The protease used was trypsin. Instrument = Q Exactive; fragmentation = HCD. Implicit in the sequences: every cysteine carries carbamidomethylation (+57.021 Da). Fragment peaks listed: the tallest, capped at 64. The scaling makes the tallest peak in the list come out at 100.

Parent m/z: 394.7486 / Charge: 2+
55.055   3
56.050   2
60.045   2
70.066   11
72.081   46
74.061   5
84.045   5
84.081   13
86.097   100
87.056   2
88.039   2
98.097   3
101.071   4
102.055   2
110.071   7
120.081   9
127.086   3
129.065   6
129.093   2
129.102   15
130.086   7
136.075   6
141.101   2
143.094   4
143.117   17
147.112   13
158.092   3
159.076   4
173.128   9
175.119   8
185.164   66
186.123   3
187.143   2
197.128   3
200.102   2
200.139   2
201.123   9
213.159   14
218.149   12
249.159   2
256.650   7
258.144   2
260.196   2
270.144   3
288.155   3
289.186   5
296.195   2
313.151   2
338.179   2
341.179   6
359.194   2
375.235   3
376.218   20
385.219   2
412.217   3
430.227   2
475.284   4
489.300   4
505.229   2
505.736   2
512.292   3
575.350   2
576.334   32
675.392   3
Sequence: LVTVSAAK (confident, 99%)
Molecular formula: C35H65N9O11; Calculated monoisotopic mass: 787.4804 Da; Intensity explained: 70%; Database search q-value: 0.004; Residues the ladder does not order: L1-V2
Ions assigned:
  147.112 y1
  218.149 y2
  289.186 y3
  376.218 y4
  475.284 y5
  576.334 y6
  213.159 b2
  129.102 y1-H2O
  130.086 y1-NH3
  200.139 y2-H2O
  201.123 y2-NH3
  359.194 y4-NH3
  296.195 b3-H2O
  185.164 a2
  159.076 int. SA
  258.144 int. VSA
  270.144 int. TVS-H2O
  288.155 int. TVS
  60.045 imm S
  72.081 imm V
  74.061 imm T
  84.081 imm K-NH3
  86.097 imm L/I